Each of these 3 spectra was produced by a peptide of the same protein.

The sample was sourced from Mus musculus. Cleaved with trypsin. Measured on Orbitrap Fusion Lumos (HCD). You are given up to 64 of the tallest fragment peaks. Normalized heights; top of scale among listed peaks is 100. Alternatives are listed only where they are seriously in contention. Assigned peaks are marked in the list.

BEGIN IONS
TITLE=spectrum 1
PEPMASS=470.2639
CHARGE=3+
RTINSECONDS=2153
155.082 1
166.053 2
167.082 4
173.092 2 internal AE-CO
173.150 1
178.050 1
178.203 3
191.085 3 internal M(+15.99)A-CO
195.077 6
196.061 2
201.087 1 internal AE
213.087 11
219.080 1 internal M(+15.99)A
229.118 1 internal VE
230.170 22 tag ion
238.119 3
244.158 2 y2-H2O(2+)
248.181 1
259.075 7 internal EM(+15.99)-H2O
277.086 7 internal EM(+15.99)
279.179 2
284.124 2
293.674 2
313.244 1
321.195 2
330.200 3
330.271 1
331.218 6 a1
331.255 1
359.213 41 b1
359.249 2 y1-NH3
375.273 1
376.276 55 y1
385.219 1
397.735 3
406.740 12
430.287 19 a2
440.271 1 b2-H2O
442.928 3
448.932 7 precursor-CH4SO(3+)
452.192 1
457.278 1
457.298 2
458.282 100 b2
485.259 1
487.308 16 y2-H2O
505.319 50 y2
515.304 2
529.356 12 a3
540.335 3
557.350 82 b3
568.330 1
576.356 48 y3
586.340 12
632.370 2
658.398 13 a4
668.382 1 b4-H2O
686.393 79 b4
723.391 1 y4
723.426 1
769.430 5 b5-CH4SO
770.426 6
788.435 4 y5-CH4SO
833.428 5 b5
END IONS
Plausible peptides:
* (+229.16)-EVVEM(+15.99)AEK(+229.16): 0.99

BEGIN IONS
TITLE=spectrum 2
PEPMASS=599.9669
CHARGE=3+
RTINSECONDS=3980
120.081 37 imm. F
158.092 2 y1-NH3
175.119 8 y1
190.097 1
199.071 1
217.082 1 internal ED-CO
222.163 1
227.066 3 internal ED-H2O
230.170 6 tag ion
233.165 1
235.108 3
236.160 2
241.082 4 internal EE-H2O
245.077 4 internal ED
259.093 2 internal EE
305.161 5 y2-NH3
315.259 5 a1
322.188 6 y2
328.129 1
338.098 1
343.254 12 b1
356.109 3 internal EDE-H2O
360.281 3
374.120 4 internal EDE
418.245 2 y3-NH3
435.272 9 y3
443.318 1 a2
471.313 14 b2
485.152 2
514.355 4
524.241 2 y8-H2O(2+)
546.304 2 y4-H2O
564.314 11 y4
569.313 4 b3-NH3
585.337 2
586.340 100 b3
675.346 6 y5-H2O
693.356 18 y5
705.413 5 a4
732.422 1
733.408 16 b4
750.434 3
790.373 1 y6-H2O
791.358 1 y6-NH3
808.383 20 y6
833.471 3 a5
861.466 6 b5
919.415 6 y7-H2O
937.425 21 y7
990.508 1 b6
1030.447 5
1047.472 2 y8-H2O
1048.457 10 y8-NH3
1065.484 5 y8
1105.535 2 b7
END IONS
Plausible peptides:
* (+229.16)-IQDFQEDEELFR: 0.99

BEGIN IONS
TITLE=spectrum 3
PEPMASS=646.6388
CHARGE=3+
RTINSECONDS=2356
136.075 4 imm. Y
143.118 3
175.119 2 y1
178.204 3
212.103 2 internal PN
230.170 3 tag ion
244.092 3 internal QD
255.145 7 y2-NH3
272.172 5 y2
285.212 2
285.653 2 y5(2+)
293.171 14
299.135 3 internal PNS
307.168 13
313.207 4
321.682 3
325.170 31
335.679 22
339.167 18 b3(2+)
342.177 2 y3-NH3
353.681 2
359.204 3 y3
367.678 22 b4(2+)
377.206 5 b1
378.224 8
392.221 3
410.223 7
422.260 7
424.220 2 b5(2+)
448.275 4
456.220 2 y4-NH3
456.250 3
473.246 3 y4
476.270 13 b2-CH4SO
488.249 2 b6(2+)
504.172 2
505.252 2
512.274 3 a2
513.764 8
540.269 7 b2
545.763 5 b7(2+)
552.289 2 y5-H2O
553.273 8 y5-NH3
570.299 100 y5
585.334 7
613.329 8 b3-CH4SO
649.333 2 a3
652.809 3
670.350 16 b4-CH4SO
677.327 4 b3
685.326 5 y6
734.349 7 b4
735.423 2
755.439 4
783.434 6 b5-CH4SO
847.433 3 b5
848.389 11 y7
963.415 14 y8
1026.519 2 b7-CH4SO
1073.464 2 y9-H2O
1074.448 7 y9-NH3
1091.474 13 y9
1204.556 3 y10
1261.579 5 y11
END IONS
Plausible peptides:
* (+229.16)-M(+15.99)YHGIQDYDPNSPR: 0.99

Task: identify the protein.
Phytanoyl-CoA dioxygenase, peroxisomal (Phyh, O35386).

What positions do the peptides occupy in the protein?
IQDFQEDEELFR (121-132), MYHGIQDYDPNSPR (232-245), EVVEMAEK (303-310).

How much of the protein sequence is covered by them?
Coverage by residue: 34 of 338 (10%).